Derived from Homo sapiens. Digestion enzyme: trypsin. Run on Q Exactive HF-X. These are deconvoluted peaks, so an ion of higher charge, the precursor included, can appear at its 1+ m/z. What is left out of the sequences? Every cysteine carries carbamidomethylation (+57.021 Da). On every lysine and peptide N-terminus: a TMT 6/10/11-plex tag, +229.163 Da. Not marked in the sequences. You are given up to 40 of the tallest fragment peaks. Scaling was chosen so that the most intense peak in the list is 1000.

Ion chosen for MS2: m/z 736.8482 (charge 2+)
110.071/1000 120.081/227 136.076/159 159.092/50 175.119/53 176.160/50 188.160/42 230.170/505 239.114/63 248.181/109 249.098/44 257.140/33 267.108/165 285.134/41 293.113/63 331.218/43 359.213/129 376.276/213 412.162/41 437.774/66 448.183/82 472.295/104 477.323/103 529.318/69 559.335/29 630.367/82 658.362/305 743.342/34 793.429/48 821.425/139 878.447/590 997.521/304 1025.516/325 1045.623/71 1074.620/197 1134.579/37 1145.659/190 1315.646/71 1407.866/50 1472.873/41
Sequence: ELGEYGFHEY
Certainty: 99%
Monoisotopic mass: 1471.6823 Da; Backbone bonds with an ion: 7 of 9; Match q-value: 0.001; Source protein: Aldehyde dehydrogenase 1A1 (ALDH1A1, P00352); Organism: Homo sapiens; Precursor neutral mass: 1471.682 Da
Peak labels:
448.183  y3
359.213  b1
472.295  b2
529.318  b3
658.362  b4
821.425  b5
878.447  b6
1025.516  b7
293.113  y2-H2O
331.218  a1
630.367  a4
793.429  a5
997.521  a7
239.114  int. HE-CO
249.098  int. HE-H2O
257.140  int. FH-CO
267.108  int. HE
285.134  int. FH
110.071  immonium H
120.081  immonium F
136.076  immonium Y
230.170  intact tag